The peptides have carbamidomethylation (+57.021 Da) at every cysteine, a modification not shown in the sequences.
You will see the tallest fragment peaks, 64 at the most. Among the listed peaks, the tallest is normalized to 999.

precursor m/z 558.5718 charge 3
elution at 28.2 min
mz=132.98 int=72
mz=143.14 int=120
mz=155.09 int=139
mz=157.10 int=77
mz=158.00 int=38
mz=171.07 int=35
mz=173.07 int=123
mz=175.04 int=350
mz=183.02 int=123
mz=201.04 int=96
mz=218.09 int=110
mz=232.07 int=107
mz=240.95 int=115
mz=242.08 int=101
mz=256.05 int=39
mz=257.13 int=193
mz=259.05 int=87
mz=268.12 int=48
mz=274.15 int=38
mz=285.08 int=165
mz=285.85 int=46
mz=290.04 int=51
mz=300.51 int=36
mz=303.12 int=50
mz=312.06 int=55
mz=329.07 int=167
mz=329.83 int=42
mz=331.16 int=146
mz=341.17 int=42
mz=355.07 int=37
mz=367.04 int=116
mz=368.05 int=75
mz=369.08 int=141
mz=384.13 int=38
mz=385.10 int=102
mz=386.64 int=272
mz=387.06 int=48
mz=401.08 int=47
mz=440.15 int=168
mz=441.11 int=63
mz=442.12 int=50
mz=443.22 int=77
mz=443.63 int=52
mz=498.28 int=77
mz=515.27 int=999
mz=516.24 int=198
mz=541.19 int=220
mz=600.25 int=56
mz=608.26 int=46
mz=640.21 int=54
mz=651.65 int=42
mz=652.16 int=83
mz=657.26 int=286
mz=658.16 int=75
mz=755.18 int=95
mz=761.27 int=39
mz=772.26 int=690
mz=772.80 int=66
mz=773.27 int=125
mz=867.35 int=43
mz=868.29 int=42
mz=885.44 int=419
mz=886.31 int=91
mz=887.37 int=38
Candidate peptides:
1. EAEECGILDGCAHGR (confidence 99%)
Elemental formula: C65H104N22O26S2; Explained intensity: 44%; Backbone bonds with an ion: 11 of 14; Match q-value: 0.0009; Neutral mass: 1672.694 Da; Residues the ladder does not order: C5-I7
Annotation:
* 173.07 = a2
* 175.04 = y1
* 183.02 = b2-H2O
* 201.04 = b2
* 232.07 = y2
* 312.06 = b3-H2O
* 329.07 = y6^2
* 369.08 = y3
* 386.64 = y7^2
* 440.15 = y4
* 600.25 = y5
* 608.26 = y11^2
* 640.21 = y6-NH3
* 657.26 = y6
* 755.18 = y7-NH3
* 772.26 = y7
* 772.80 = y14^2
* 867.35 = y8-H2O
* 885.44 = y8
* 886.31 = y8 isotope

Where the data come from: The proteins underwent trypsin digestion. Fragment ions were generated by HCD. Fragment m/z values are accurate only to about 0.5.